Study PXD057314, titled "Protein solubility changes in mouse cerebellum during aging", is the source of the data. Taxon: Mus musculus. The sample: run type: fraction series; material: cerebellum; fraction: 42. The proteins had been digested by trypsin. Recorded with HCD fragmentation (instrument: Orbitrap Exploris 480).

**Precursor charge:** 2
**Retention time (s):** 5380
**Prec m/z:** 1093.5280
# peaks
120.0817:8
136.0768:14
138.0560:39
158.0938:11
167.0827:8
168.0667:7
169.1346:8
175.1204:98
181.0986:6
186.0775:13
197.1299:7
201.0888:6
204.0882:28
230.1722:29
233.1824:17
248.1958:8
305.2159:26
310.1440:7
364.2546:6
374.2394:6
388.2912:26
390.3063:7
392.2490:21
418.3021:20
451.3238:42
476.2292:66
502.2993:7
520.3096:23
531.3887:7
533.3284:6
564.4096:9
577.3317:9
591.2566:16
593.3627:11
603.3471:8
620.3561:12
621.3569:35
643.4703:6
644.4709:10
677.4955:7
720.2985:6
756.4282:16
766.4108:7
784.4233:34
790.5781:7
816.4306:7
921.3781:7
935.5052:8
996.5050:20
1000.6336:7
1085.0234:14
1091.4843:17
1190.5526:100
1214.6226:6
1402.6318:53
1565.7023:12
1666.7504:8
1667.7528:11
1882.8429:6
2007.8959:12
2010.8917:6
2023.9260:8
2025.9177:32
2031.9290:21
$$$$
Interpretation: (+304.21)-SQTYPDVGLSNEDWDR
Confidence in the match: very strong, 99%
Could also be: nothing close
Modified residues: a TMTpro tag on the N-terminus | Calculated mass: 2185.0248 Da | Intensity explained: 58% | Measured neutral mass: 2185.041 Da | Stretches of unproven order: P5-D6, G8-L9, S10-N11, W14-D15
Explained peaks: y1 = 175.12, y3 = 476.23, y4 = 591.26, y5 = 720.30, y7 = 921.38, y9 = 1091.48, y10 = 1190.55, y12 = 1402.63, y13 = 1565.70, y14 = 1666.75, b1 = 392.25, b2 = 520.31, b3 = 621.36, b4 = 784.42, b6 = 996.51, y1-NH3 = 158.09, b2-H2O = 502.30, b3-H2O = 603.35, b4-H2O = 766.41, a1 = 364.25, a3 = 593.36, a4 = 756.43, parent-NH3++ = 1085.02, immonium Y = 136.08, whole tag = 305.22, y14 M+1 = 1667.75